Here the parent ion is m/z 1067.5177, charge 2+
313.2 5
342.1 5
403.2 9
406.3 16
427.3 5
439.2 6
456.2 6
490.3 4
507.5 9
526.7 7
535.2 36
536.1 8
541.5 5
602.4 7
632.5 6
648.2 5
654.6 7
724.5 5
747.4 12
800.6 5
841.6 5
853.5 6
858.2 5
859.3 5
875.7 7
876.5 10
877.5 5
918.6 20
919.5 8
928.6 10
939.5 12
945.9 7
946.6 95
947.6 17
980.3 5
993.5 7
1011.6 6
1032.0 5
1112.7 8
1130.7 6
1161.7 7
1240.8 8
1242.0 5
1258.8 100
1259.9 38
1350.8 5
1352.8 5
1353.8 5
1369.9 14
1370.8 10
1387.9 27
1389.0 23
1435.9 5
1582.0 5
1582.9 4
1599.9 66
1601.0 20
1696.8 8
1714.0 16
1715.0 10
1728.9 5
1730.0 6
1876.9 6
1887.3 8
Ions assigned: 403.2: b3-H2O, 406.3: y4, 535.2: y5 or b4, 632.5: b5, 747.4: b6, 876.5: b7, 877.5: b7 isotope, 928.6: y9-H2O, 946.6: y9, 947.6: y9 isotope, 1161.7: y11, 1240.8: y12-H2O, 1242.0: y12-H2O isotope, 1258.8: y12, 1259.9: y12 isotope, 1387.9: y13, 1389.0: y13 isotope, 1599.9: y15, 1601.0: y15 isotope, 1696.8: y16-NH3, 1714.0: y16, 1715.0: y16 isotope, 1728.9: b15, 1730.0: b15 isotope, 1876.9: y17
Best match: (cam)-ISYNPDEPSKPSNIESATK (0.60)
Neutral mass: 2133.021 Da

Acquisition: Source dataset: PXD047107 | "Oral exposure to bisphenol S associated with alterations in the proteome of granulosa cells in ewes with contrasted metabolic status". Sample origin: Ovis aries. Recorded for this sample: strain: Ile-de-France; material: granulosa cells from preovulatory follicles; fraction: gel band 3. The digesting enzyme was trypsin. The instrument used was LTQ Orbitrap Velos. Low-resolution MS/MS; allow 0.5 m/z on fragment masses.